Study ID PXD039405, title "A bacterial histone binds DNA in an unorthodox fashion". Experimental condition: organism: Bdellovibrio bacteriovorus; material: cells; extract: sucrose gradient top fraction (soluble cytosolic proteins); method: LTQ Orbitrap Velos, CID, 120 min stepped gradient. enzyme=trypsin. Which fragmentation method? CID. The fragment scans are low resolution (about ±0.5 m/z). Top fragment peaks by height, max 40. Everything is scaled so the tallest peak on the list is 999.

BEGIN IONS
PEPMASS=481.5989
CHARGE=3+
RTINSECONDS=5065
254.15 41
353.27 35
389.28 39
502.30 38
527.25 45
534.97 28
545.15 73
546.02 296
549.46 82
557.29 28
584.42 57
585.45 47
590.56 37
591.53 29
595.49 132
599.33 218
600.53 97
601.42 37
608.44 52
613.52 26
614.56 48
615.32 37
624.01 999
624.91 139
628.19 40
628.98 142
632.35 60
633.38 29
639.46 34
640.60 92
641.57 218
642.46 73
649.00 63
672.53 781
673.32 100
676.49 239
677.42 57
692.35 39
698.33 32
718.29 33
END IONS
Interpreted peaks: 389.28 y3, 632.35 y5, 546.02 y9(2+), 595.49 y10(2+), 624.01 y11(2+), 672.53 y12(2+), 254.15 b3, 353.27 b4, 698.33 b7, 584.42 b11(2+), 649.00 b12(2+), 633.38 y5 isotope
Candidate sequences:
- VPGVTEDISRLEK (high)
Formula: C62H107N17O22
Calculated monoisotopic mass: 1441.7777 Da
Mass error: -1.9 ppm
Bonds covered: 9 of 12
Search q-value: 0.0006
Protein: 4-hydroxyphenylpyruvate dioxygenase (B9G79_01780, A0A1Z3N4I5)
Species: Bdellovibrio bacteriovorus
Precursor neutral mass: 1441.775 Da
Order taken from the database: T5-D7, S9-R10